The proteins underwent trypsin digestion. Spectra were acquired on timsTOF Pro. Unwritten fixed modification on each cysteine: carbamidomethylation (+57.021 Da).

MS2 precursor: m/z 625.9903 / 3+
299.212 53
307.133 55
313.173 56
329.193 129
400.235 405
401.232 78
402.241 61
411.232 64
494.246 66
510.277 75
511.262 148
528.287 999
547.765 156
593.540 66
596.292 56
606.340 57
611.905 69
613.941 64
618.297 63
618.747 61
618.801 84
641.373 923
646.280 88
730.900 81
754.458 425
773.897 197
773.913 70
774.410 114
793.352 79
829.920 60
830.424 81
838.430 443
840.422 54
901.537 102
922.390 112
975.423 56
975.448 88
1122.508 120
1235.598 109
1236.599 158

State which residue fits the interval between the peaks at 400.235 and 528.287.
The residue matching the gap of 128.052 is glutamine (Q), residue mass 128.059.

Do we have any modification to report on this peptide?
No modifications to list.

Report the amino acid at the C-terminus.
Residue: arginine (R).

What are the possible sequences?
1) SLESWKDEFLIQAGPR (0.99)

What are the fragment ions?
{"329.193": "y3", "400.235": "y4", "511.262": "y5-NH3", "528.287": "y5", "618.297": "b10^2", "618.801": "b10^2 iso1", "641.373": "y6", "754.458": "y7", "773.897": "y13^2", "829.920": "y14-NH3^2", "830.424": "y14-NH3^2 iso1", "838.430": "y14^2", "901.537": "y8", "975.448": "b8", "1122.508": "b9", "1235.598": "b10", "1236.599": "b10 iso1"}

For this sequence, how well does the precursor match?
The m/z should be 625.9915 in theory, so the error is -1.9 ppm.

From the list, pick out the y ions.
y3, y4, y5, y6, y7, y8, y13 and y14.